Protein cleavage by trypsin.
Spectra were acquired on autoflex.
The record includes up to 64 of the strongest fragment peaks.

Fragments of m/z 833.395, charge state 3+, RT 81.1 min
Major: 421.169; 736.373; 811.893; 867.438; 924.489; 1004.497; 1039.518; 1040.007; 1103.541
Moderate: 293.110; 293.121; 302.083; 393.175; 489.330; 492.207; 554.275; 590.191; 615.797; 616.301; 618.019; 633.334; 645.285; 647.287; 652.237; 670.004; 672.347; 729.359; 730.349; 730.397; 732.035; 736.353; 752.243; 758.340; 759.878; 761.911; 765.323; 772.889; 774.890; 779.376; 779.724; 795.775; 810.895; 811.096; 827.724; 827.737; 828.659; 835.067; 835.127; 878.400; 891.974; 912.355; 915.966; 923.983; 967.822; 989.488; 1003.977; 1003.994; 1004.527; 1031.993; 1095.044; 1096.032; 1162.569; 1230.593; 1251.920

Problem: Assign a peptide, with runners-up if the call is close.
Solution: YEQAC[Carbamidomethyl]ILYNLGALHSMLGAMDK
How sure: almost certain

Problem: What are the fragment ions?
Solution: 293.11 b2; 393.18 y3; 421.17 b3; 492.21 b4; 615.80 y12^2; 616.30 y6-H2O; 652.24 b5; 672.35 y13^2; 729.36 y14^2; 765.32 b6; 810.90 y15^2; 827.72 precursor-NH3^3; 867.44 y16^2; 878.40 b7; 923.98 y17^2; 989.49 b17^2; 1003.99 y18^2; 1039.52 y19^2; 1095.04 y20-NH3^2; 1103.54 y20^2; 1230.59 y12

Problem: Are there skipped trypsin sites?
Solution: Zero missed sites.

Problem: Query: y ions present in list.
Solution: y3, y12, y13, y14, y15, y16, y17, y18, y19 and y20.

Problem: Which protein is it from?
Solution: Tyrosine-protein phosphatase non-receptor type 23 (PTPN23, Q9H3S7), residues 112 to 133.

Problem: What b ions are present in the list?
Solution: b2, b3, b4, b5, b6, b7 and b17.